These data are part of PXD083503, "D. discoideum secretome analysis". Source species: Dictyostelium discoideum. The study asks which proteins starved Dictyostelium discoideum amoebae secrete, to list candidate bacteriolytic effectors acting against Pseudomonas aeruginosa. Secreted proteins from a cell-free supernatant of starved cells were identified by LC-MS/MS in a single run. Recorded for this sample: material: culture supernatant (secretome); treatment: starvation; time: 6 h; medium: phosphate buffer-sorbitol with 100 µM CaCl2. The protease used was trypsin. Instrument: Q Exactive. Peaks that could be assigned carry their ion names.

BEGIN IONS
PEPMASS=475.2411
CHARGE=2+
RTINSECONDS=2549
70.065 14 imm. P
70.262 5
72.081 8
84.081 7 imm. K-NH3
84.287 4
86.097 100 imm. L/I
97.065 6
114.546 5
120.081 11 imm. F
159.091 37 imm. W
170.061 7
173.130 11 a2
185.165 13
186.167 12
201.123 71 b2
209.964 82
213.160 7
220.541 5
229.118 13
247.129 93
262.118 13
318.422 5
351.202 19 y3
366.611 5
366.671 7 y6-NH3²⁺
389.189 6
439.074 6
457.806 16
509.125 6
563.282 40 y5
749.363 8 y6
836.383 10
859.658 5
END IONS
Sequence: ISWPDGFK - probable
Mods: none; Formula: C46H64N10O12; Calculated mass: 948.4705 Da; Error: -3.0 ppm; Matched intensity: 50%; Cleavages seen: 3 of 7; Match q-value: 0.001; Protein: Protein psiP (psiP, Q54VS2); Protein positions: 91-98; Species: Dictyostelium discoideum; Precursor neutral mass: 948.468 Da; Residues the ladder does not order: I1-S2, P4-D5, G6-K8